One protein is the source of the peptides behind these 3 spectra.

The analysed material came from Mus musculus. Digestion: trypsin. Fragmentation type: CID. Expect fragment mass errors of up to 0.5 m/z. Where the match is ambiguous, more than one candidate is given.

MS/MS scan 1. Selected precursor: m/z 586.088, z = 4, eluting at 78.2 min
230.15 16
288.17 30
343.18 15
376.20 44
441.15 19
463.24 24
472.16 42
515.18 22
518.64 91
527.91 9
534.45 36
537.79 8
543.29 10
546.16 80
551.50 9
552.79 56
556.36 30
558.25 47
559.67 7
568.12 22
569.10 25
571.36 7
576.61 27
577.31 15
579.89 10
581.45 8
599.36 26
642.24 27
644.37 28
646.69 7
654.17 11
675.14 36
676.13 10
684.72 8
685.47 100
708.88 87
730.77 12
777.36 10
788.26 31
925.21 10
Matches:
1) [TMT6plex]-K[TMT6plex]FFPIPVEHLEEEIR | 0.99
What each peak is: b13^3 = 685.47; b9^3 or y8-H2O^2 = 518.64; b8^2 = 708.88; y4 = 546.16; y5 = 675.14; y6 = 788.26; b10^3 = 556.36; y2 = 288.17; b7^2 = 644.37; b11^3 = 599.36; y7^2 = 463.24; b3^2 = 441.15; y9^2 = 577.31; y12^2 = 730.77; y7 = 925.21; y5 isotope = 676.13; b9^2 = 777.36; y8^2 = 527.91; p-H2O^4 = 581.45

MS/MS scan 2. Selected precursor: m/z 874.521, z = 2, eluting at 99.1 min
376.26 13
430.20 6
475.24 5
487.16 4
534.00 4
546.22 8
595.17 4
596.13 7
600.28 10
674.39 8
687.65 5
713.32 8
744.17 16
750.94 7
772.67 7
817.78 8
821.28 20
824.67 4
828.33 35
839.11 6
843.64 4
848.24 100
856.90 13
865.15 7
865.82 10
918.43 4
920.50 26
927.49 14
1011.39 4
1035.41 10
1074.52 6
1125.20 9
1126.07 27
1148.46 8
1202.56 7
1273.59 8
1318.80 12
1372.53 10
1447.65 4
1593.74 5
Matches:
1) [TMT6plex]-AEGLLDVFQAVK[TMT6plex] | 0.99
What each peak is: b6 = 828.33; y6 = 920.50; y5 = 821.28; b7 = 927.49; y1 = 376.26; y10 = 1318.80; b4 = 600.28; y7 = 1035.41; b11 = 1372.53; y8 = 1148.46; b5 = 713.32; b10 = 1273.59; y4 = 674.39; y3 = 546.22; b9 = 1202.56; b2 = 430.20; b8 = 1074.52; y2 = 475.24; b3 = 487.16; y11 = 1447.65

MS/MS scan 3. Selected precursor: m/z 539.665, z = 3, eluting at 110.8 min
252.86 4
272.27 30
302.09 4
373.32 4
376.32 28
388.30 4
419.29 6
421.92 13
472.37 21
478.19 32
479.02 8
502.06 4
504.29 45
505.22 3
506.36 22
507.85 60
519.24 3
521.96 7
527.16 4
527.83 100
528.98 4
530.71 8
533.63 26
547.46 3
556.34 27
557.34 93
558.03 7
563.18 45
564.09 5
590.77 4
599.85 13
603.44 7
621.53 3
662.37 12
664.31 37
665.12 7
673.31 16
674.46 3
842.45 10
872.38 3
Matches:
1) [TMT6plex]-GMIDLIAAVQK[TMT6plex] | 0.99
What each peak is: b9^2 = 557.34; b8^2 = 507.85; y2 = 504.29; y1 = 376.32; b7^2 = 472.37; y3 = 603.44; y5^2 = 373.32; y2^2 = 252.86; b10^2 = 621.53; b6 = 872.38; y2 isotope = 505.22

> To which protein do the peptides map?
Receptor-type tyrosine-protein phosphatase epsilon (Ptpre, P49446).

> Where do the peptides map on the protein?
KFFPIPVEHLEEEIR (110-124), GMIDLIAAVQK (605-615), AEGLLDVFQAVK (651-662).

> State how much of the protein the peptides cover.
5% coverage, from 38 of 699 residues.